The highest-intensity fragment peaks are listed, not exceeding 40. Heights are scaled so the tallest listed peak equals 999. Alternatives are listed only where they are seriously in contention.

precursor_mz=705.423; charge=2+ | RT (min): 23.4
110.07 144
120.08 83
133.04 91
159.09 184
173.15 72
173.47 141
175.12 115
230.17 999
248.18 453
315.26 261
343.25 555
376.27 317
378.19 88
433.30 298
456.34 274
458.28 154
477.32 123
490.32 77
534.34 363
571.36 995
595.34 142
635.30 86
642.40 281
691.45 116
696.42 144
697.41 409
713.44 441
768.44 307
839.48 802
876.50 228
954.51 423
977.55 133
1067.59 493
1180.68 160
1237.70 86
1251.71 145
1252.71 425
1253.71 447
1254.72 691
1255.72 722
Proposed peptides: {"[TMT6plex]-LLDAAYTGK[TMT6plex]": 0.99}
Share of listed intensity explained: 62%
Taxon: Chaetomium thermophilum
Residues whose order the peaks leave open: none
Ions assigned: 376.27 y1; 433.30 y2; 534.34 y3; 697.41 y4; 768.44 y5; 839.48 y6; 954.51 y7; 1067.59 y8; 343.25 b1; 456.34 b2; 571.36 b3; 642.40 b4; 713.44 b5; 876.50 b6; 977.55 b7; 315.26 a1; 696.42 prec-H2O++; 230.17 intact tag

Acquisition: Taxonomy: Thermochaetoides thermophila. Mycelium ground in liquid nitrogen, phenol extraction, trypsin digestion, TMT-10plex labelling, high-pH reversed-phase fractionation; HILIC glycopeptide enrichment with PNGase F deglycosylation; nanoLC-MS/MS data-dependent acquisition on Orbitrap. Conditions of this sample: strain: CGMCC 3.17990; material: mycelium; medium: CCM medium; time: 3 days growth; temperature: 30, 50 and 55 °C mixed in one TMT set; fraction: 12. enzyme=trypsin. The measurements used Q Exactive Plus as the mass spectrometer and HCD for fragmentation.